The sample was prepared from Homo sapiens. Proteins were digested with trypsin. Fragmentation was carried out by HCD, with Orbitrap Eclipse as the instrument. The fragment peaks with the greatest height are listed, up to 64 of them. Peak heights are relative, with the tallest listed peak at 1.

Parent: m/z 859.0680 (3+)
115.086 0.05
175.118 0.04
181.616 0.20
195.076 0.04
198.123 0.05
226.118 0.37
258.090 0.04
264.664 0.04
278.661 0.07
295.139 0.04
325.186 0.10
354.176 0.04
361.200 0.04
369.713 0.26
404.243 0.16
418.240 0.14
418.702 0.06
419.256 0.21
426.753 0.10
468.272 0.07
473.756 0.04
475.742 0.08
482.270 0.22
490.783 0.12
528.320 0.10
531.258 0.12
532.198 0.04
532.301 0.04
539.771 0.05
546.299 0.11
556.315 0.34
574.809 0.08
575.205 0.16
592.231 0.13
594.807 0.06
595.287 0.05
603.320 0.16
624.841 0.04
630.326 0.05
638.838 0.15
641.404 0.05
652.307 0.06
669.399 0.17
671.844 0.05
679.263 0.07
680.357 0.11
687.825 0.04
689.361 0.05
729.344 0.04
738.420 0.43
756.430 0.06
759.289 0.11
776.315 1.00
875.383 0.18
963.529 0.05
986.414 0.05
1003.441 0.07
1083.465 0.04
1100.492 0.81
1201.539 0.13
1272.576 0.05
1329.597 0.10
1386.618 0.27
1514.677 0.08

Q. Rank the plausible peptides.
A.
#1 [TMTpro]-NHLS[Phospho]PQQGGATPQVPSPC[Carbamidomethyl]C[Carbamidomethyl]R (prob. 99%)

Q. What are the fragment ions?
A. y1 (175.118); internal PQ-CO (198.123); internal PQ (226.118); internal PC[Carbamidomethyl] (258.090); b2(2+) (278.661); internal PQV (325.186); internal PQQ (354.176); b4-H3PO4(2+) (369.713); b5-H3PO4(2+) (418.240); b4(2+) (418.702); b1 (419.256); b6-H3PO4(2+) (482.270); a2 (528.320); b6(2+) (531.258); b7-H3PO4(2+) (546.299); b2 (556.315); b8-H3PO4(2+) (574.809); y4-NH3 (575.205); y4 (592.231); b7(2+) (595.287); b9-H3PO4(2+) (603.320); b10-H3PO4(2+) (638.838); a3 (641.404); b9(2+) (652.307); b3 (669.399); y5 (679.263); b10(2+) (687.825); b11-H3PO4(2+) (689.361); b11-H2O(2+) (729.344); b4-H3PO4 (738.420); y6-NH3 (759.289); y6 (776.315); y7 (875.383); b6-H3PO4 (963.529); y8-NH3 (986.414); y8 (1003.441); y9-NH3 (1083.465); y9 (1100.492); y10 (1201.539); y11 (1272.576); y12 (1329.597); y13 (1386.618); y14 (1514.677)

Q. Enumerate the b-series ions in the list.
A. b1, b2, b3, b4, b6, b7, b9 and b10.